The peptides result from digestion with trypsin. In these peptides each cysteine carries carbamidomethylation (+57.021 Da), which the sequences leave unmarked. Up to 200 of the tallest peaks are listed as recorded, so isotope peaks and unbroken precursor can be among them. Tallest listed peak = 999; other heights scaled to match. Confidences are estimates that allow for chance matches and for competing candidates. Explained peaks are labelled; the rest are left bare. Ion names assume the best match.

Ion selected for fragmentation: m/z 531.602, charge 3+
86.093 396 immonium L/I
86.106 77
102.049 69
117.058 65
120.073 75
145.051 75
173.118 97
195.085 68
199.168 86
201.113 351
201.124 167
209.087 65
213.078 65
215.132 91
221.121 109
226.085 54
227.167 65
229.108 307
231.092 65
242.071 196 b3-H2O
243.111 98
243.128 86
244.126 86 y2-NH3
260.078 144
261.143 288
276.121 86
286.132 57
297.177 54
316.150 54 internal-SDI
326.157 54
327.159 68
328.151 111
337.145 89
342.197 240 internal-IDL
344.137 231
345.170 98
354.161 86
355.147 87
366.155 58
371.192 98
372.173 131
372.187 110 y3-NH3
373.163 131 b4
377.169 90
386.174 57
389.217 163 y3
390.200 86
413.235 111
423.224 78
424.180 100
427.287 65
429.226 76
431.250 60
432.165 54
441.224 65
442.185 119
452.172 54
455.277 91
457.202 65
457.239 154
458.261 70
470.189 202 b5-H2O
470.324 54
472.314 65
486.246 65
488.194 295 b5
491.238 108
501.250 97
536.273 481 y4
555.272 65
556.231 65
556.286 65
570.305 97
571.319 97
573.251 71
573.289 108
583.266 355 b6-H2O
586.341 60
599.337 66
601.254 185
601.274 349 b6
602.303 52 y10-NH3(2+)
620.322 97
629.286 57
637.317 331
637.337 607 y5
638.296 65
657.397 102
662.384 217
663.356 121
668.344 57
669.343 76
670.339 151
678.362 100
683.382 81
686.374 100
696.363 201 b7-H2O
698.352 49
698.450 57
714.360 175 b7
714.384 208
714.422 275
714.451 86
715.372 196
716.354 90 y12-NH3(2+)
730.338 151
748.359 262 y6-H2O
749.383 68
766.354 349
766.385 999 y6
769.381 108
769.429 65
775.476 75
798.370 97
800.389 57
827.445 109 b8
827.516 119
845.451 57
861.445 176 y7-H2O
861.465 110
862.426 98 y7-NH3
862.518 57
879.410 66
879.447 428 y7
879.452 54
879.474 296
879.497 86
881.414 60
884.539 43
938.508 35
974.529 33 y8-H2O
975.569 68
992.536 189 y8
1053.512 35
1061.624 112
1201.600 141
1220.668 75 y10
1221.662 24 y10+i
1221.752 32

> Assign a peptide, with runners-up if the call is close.
GSDIDLILETFQNK, 0.99